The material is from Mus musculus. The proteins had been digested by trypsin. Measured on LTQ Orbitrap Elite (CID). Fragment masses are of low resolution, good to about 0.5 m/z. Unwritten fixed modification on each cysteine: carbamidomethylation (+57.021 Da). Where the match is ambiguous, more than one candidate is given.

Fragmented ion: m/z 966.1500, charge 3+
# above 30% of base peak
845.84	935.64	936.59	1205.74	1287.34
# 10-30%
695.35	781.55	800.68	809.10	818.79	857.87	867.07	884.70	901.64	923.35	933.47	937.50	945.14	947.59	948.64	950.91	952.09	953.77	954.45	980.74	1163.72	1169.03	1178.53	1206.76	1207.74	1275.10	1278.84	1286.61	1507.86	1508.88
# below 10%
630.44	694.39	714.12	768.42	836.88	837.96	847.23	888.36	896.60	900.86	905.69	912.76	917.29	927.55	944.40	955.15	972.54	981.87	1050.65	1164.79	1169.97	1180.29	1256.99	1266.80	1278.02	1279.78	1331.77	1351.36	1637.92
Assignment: no reliable match
Observed mass: 2895.428 Da